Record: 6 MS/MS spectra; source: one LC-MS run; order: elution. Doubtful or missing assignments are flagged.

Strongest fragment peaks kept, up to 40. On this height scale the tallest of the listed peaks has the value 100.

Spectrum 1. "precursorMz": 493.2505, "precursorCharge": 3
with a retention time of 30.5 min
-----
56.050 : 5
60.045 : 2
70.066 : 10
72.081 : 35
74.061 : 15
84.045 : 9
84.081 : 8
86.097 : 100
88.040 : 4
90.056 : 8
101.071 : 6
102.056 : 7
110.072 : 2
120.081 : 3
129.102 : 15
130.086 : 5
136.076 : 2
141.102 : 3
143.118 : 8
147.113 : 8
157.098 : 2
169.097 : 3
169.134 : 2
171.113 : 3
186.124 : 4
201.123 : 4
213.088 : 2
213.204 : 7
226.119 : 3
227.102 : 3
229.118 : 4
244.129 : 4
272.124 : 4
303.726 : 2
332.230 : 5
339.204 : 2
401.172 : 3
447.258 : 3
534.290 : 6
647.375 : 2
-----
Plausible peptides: no peptide assigned

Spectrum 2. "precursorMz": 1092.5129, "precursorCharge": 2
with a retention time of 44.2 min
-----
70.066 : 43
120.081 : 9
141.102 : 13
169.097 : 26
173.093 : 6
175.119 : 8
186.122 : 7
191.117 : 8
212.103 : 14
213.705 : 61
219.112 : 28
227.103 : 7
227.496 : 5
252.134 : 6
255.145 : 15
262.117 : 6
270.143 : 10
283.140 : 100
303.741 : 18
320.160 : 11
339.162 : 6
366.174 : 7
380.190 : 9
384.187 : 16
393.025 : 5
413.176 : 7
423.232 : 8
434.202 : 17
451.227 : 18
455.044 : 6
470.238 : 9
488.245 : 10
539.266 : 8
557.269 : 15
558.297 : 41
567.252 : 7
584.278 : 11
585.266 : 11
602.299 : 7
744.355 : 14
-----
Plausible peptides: unknown

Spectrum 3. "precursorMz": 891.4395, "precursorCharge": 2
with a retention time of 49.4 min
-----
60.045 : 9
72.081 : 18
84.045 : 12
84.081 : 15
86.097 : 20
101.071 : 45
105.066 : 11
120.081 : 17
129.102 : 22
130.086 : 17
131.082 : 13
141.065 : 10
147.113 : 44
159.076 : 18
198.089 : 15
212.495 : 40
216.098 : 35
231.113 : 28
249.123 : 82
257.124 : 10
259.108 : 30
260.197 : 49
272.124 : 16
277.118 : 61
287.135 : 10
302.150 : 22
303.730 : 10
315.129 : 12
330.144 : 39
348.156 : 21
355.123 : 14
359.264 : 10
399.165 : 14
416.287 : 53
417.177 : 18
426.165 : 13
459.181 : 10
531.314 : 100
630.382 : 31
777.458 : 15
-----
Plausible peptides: unassigned

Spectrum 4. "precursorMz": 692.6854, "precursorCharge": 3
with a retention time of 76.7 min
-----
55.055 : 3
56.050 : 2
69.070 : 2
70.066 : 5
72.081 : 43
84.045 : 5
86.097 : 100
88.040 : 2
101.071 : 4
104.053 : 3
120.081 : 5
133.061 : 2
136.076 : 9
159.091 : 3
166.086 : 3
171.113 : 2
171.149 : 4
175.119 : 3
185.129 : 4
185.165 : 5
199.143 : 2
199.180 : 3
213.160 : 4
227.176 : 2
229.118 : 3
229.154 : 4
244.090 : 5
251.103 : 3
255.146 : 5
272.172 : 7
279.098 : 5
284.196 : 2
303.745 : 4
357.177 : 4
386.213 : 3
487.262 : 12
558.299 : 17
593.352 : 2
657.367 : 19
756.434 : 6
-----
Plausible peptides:
#1 YDESGWLDQILVVATNPR, 0.90
Elemental formula: C93H142N24O30
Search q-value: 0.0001
Peak labels: 70.066 = imm(P), 72.081 = imm(V), 84.045 = imm(E-H2O), 86.097 = imm(L/I), 88.040 = imm(D), 101.071 = imm(Q), 136.076 = imm(Y), 159.091 = imm(W), 171.113 = VA internal, 171.149 = VV-CO internal, 175.119 = y1, 185.165 = LV-CO internal, 199.143 = VV internal, 199.180 = IL-CO internal, 213.160 = LV internal, 227.176 = IL internal, 229.118 = LD internal, 244.090 = DQ internal, 251.103 = a2, 255.146 = y2-NH3, 272.172 = y2, 279.098 = b2, 357.177 = LDQ internal, 386.213 = y3, 487.262 = y4, 558.299 = y5, 657.367 = y6, 756.434 = y7

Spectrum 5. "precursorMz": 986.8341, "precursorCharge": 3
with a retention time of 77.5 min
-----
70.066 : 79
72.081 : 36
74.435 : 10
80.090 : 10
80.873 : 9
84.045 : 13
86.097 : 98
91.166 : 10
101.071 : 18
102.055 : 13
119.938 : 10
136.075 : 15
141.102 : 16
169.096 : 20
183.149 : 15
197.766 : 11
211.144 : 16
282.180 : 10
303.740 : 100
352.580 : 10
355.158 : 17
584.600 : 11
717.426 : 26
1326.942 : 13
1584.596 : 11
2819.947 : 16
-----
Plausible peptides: no peptide assigned

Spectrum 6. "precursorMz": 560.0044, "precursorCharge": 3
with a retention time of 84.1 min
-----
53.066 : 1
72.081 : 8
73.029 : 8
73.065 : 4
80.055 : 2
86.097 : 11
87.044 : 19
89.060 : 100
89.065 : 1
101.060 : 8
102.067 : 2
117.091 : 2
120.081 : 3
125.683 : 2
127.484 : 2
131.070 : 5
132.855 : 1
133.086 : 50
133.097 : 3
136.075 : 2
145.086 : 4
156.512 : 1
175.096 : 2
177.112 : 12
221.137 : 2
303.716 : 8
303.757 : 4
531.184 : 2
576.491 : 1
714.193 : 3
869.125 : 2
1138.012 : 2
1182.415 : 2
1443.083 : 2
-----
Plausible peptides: no peptide assigned

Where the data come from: Derived from Fructobacillus tropaeoli. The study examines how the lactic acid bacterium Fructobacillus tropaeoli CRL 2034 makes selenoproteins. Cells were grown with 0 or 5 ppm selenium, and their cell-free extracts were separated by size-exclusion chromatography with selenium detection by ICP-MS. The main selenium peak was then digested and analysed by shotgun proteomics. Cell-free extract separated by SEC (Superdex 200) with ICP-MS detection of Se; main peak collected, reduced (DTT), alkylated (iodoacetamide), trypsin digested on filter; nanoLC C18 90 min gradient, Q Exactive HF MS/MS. Recorded for this sample: strain: CRL 2034; material: cell-free extract; medium: MRSf; time: 24 h growth; extract: size-exclusion chromatography selenium peak fraction, trypsin digest. The digestion used trypsin. Instrument: Q Exactive HF (fragmentation by HCD).